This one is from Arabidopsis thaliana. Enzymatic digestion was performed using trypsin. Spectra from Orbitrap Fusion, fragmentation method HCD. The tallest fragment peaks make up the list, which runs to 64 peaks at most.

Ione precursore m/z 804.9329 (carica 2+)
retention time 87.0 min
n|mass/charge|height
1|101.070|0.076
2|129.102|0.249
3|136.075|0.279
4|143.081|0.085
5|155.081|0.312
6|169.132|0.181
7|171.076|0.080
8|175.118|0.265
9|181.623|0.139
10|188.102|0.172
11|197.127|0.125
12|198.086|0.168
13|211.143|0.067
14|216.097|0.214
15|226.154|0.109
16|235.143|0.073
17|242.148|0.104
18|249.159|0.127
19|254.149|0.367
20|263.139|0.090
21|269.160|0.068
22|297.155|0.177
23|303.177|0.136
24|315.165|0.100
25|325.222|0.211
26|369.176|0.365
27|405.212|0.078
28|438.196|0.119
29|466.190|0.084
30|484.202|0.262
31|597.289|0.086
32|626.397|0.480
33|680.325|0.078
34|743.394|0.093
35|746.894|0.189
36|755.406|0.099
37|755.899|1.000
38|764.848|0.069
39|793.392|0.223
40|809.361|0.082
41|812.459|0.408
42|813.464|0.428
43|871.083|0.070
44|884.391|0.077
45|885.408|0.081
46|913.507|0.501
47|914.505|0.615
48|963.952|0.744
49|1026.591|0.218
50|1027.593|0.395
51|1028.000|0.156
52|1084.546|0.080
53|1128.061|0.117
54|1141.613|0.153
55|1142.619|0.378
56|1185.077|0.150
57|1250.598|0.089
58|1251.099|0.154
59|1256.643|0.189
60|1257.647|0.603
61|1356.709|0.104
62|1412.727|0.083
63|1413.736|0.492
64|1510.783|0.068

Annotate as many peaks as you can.
ion	m/z
y1 +R	175.118
y2 +Q	303.177
y5 +PLI	626.397
y7 +GE	812.459
y8 +T	913.507
y9 +L	1026.591
y10 +D	1141.613
y11 +D	1256.643
y13 +GV	1412.727
b2 +VP	197.127
b3 +G	254.149
a2	169.132
a3	226.154
int. PGVD	369.176
int. PGVDD	484.202
int. PGVDDL	597.289
immonium Q	101.070
y7+i	813.464

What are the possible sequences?
VPGVDDLTGEPLIQR
Certainty: 99%